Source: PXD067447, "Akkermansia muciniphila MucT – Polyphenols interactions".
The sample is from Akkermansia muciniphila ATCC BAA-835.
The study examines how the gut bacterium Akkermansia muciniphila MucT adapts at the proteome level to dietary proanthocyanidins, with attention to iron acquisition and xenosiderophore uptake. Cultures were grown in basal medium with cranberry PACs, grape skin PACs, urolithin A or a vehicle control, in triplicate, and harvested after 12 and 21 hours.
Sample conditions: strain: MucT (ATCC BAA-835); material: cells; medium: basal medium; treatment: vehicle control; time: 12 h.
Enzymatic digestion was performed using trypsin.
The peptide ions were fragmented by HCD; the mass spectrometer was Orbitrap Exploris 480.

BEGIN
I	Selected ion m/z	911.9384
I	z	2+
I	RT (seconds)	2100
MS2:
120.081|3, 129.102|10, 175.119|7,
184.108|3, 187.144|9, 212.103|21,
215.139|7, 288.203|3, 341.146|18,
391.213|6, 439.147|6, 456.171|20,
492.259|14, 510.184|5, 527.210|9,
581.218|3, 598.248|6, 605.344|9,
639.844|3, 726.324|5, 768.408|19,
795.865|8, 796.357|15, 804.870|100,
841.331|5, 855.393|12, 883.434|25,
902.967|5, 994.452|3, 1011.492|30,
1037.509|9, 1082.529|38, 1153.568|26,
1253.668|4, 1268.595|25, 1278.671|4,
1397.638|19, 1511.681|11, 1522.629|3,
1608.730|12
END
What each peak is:
175.12  y1 +R
288.20  y2 +L
391.21  y3 +C
492.26  y4 +T
605.34  y5 +L
768.41  y6 +Y
883.43  y7 +D
1011.49  y8 +Q
1082.53  y9 +A
1153.57  y10 +A
1268.60  y11 +D
1397.64  y12 +E
1511.68  y13 +N
1608.73  y14 +P
804.87  y14++
855.39  y15++ +T
215.14  b2 +IT
795.87  y14-H2O++
796.36  y14-NH3++
187.14  a2
184.11  PN-CO internal
212.10  PN internal
341.15  PNE internal
456.17  PNED internal
527.21  PNEDA internal
598.25  PNEDAA internal
Top hit: ITPNEDAAQDYLTCLR - firm
PTMs: none; Molecular formula: C77H123N21O28S; Calculated mass: 1821.8567 Da; Backbone bonds with an ion: 15 of 15; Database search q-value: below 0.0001; Protein: Dihydroorotate dehydrogenase (quinone) (pyrD, B2UNA2); Residues: 149-164; Neutral mass: 1821.862 Da; Order not shown by the fragments: none